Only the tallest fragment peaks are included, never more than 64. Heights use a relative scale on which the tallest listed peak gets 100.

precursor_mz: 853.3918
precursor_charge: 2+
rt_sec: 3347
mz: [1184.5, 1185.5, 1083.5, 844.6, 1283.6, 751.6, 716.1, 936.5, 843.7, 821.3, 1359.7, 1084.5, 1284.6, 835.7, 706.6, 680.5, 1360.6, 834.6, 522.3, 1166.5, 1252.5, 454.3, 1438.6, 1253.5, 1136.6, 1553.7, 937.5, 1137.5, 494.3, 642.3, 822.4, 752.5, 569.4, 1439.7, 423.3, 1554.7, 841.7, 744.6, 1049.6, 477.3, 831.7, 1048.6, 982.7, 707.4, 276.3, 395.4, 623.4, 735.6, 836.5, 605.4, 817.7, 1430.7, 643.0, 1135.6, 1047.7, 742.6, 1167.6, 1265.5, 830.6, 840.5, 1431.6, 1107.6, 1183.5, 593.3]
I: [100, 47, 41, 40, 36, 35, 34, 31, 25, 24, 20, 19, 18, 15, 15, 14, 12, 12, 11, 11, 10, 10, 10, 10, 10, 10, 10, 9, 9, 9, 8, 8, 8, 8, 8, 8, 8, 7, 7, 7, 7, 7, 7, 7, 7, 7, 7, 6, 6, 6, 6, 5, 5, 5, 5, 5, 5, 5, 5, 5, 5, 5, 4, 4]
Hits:
  GFAFVTFDDHDSVDK[+6.0201] (high, 99%)
Mods: a heavy SILAC label on K15; Calculated mass: 1704.7727 Da; Precursor mass error: -2.1 ppm; Matched intensity: 70%; Backbone bonds with an ion: 11 of 14; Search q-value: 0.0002; Observed mass: 1704.769 Da
Ion assignments: y10 1184.5 | y10 isotope 1185.5 | y9 1083.5 | parent-H2O^2 844.6 | y11 1283.6 | y13^2 751.6 | y12^2 716.1 | y8 936.5 | y7 821.3 | y9 isotope 1084.5 | y11 isotope 1284.6 | b5 522.3 | y10-H2O 1166.5 | b11 1252.5 | y4 454.3 | b13 1438.6 | b11 isotope 1253.5 | b14 1553.7 | y8 isotope 937.5 | b10 1137.5 | a5 494.3 | y11^2 642.3 | y7 isotope 822.4 | b13 isotope 1439.7 | b4 423.3 | b14 isotope 1554.7 | b3 276.3 | b6 623.4 | b6-H2O 605.4 | y12 1430.7 | y10-H2O isotope 1167.6 | y11-H2O 1265.5 | y12 isotope 1431.6

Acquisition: Material from Homo sapiens was analysed. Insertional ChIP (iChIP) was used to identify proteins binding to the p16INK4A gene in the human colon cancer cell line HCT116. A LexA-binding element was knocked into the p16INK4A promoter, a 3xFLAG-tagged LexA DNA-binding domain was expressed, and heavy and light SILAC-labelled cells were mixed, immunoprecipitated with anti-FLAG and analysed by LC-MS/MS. Recorded for this sample: strain: HCT116; material: cells; treatment: anti-FLAG immunoprecipitation (iChIP of p16INK4A locus). Proteolysis was carried out with trypsin. Data were collected with CID fragmentation on LTQ Orbitrap Velos. Fragment m/z values are accurate only to about 0.5.